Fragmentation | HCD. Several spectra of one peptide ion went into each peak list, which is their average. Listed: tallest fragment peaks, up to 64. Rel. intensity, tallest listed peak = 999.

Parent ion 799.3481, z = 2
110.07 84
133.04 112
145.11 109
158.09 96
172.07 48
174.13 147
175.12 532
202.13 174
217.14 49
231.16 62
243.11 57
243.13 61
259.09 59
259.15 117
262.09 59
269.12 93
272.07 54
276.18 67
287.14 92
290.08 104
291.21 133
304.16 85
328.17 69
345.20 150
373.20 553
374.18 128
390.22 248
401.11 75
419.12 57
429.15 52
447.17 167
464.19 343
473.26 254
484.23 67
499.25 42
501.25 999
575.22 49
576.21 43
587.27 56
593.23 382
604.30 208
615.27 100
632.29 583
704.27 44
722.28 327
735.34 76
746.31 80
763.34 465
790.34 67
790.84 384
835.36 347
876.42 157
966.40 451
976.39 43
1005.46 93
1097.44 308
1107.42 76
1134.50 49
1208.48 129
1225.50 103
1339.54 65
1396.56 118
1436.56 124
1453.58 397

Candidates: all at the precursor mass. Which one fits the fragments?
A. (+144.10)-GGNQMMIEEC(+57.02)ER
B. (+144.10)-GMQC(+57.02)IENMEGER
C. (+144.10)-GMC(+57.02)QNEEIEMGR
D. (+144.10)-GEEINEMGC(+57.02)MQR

A; (+144.10)-GGNQMMIEEC(+57.02)ER.

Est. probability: 0.99
Peak annotations: b4 = 501.25 | b5 = 632.29 | b3 = 373.20 | y1 = 175.12 | b6 = 763.34 | y7 = 966.40 | precursor-NH3(2+) = 790.84 | y4 = 593.23 | y6 = 835.36 | y3 = 464.19 | y5 = 722.28 | y8 = 1097.44 | a4 = 473.26 | a5 = 604.30 | b1 = 202.13 | y3-NH3 = 447.17 | b7 = 876.42 | a3 = 345.20 | a1 = 174.13 | y9-NH3 = 1208.48 | int(MIE) = 374.18 | y11 = 1396.56 | b2 = 259.15 | imm. C(cam) = 133.04 | whole tag = 145.11 | int(EC(+57.02)) = 290.08 | y9 = 1225.50 | b5-NH3 = 615.27 | y1-NH3 = 158.09 | b8 = 1005.46 | y2-NH3 = 287.14 | y2 = 304.16 | b6-NH3 = 746.31 | a6 = 735.34 | int(EEC(+57.02)-H2O) = 401.11 | b4-NH3 = 484.23 | precursor-H2O(2+) = 790.34 | y10 = 1339.54 | a2 = 231.16 | int(IE) = 243.13 | int(EC(+57.02)-CO) = 262.09 | int(EE) = 259.09 | int(EEC(+57.02)) = 419.12 | int(NQ) = 243.11 | int(EC(+57.02)-H2O) = 272.07 | y4-H2O = 575.22 | b9 = 1134.50 | int(GN) = 172.07 | y5-H2O = 704.27 | y4-NH3 = 576.21